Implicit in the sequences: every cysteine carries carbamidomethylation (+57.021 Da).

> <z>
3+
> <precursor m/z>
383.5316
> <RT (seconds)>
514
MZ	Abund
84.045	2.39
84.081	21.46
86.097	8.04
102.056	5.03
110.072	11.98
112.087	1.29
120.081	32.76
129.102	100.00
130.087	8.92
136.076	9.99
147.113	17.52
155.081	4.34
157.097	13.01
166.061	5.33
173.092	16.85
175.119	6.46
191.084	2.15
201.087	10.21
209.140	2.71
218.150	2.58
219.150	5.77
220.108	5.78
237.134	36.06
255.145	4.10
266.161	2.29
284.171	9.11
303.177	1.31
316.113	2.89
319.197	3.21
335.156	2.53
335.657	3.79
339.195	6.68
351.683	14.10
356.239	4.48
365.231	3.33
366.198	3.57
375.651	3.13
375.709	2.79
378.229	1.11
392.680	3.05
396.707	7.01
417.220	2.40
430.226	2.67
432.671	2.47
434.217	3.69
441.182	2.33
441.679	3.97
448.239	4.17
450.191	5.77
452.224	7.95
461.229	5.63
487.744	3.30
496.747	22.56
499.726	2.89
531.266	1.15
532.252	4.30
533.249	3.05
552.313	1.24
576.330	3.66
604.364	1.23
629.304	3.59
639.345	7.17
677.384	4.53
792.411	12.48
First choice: GVAEDTKETAK, probability 0.99
PTMs: none; Chemical formula: C47H81N13O20; Calculated monoisotopic mass: 1147.5721 Da; Mass error: +0.8 ppm; Bonds covered: 9 of 10; Observed mass: 1147.573 Da; Stretches of unproven order: G1-V2
Peak labels: 129.102 a2 | 496.747 y9^2+ | 84.081 immonium K-NH3 | 147.113 y1 | 173.092 int. TA | 157.097 b2 | 792.411 y7 | 201.087 int. AE | 130.087 y1-NH3 | 452.224 y8-H2O^2+ | 396.707 y7^2+ | 339.195 y6^2+ | 461.229 y8^2+ | 102.056 immonium E | 677.384 y6 | 155.081 int. TA-H2O | 448.239 y4 | 576.330 y5 | 487.744 y9-H2O^2+ | 319.197 y3 | 316.113 int. AED | 430.226 y4-H2O | 218.150 y2 | 84.045 immonium E-H2O

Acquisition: Proteolytic enzyme: trypsin.